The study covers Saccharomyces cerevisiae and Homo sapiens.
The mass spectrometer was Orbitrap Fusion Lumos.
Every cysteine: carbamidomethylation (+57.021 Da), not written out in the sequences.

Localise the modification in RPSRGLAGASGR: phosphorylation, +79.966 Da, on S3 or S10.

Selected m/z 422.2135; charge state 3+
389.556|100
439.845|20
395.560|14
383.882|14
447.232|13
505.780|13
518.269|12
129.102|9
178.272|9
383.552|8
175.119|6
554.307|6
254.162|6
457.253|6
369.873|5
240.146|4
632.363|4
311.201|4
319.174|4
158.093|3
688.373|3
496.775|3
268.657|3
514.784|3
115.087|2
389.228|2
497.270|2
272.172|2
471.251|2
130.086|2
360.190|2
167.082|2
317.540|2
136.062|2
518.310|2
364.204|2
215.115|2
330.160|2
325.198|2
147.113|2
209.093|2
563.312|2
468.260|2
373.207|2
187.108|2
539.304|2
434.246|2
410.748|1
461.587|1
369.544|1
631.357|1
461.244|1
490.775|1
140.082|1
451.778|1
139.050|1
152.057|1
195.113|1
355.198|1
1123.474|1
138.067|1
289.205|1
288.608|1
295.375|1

So it is S3: RPS[Phospho]RGLAGASGR. y3 at 319.174, y5 at 447.232 and y6 at 518.269 can be explained by S3 but not by S10.

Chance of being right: 0.99
Matched peaks:
ion	m/z
y1-NH3	158.093
y1	175.119
y2-NH3	215.115
b4-H3PO4(2+)	240.146
b2	254.162
b5-H3PO4(2+)	268.657
y3	319.174
b6-H3PO4(2+)	325.198
b8-H3PO4(2+)	389.228
parent-H3PO4(3+)	389.556
y5	447.232
y10-H3PO4(2+)	457.253
b10-H3PO4(2+)	468.260
b11-H3PO4(2+)	496.775
b11-H3PO4(2+)+i	497.270
y11-H3PO4(2+)	505.780
y6	518.269
y7	631.357
y8	688.373